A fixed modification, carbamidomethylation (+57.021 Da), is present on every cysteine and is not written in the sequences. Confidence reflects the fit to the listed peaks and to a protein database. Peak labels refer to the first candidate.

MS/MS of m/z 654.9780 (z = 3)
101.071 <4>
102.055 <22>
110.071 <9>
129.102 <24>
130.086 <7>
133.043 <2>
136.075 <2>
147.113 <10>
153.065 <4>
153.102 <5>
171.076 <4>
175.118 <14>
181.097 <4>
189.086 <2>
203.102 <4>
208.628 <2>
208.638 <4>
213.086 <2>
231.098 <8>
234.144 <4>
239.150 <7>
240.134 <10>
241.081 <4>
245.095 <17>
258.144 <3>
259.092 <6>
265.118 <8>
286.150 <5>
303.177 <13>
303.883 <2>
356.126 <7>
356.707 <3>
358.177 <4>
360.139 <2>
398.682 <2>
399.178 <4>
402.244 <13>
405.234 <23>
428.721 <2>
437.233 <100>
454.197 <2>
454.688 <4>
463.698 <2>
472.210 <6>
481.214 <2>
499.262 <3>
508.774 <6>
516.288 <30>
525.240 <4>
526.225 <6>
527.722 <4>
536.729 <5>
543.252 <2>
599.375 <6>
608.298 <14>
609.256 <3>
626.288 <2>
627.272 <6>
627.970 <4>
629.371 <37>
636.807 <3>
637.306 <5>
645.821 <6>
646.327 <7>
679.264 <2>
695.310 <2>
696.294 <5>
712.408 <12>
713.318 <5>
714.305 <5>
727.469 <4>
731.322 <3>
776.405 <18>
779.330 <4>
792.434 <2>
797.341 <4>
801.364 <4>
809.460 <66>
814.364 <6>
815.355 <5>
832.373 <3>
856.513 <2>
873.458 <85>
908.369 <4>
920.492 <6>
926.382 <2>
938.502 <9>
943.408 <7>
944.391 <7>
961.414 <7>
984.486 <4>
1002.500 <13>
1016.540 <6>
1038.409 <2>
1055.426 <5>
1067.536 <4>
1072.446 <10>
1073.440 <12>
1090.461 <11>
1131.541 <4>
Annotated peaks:
437.233  y7^2+
873.458  y7
809.460  y7-64
629.371  y5
516.288  y4
405.234  y7-64^2+
102.055  imm(E)
776.405  y6
245.095  PM[+15.9949] internal
175.118  y1
303.177  y2
1002.500  y8
402.244  y3
712.408  y6-64
1073.440  b10-17
1090.461  b10
240.134  b2-17
1072.446  b10-18
938.502  y8-64
231.098  TE internal
961.414  b9
943.408  b9-18
239.150  b2-18
944.391  b9-17
259.092  EE internal
627.272  b6-17
814.364  b8-18
472.210  b9-18^2+
526.225  b5-17
815.355  b8-17
713.318  b7-18
536.729  b10-18^2+
286.150  y2-17
714.305  b7-17
984.486  y8-18
241.081  EE-18 internal
358.177  PM[+15.9949]L internal
101.071  a1
525.240  b5-18
171.076  TS-18 internal
1131.541  y9
203.102  TE-28 internal
832.373  b8
499.262  y4-17
731.322  b7
481.214  b9^2+
543.252  b5
360.139  TEE internal
428.721  y7-17^2+
213.086  TE-18 internal
626.288  b6-18
189.086  TS internal
Match: QKNGDTSTEEPM[+15.9949]LNVQR
Confidence: almost certain, 99%
PTMs: oxidation on M12; Molecular formula: C78H131N25O32S; Monoisotopic mass: 1961.9113 Da; Precursor error: +0.5 ppm; Matched intensity: 74%; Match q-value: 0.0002; From protein: Small ribosomal subunit protein mS34 (MRPS34, P82930); Residues: 179-195; Taxon: Homo sapiens

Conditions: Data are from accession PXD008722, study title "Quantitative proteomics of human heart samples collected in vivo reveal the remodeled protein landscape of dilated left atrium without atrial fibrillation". Material from Homo sapiens was analysed. The digest was prepared with trypsin. The peptide ions were fragmented by HCD; the mass spectrometer was Q Exactive.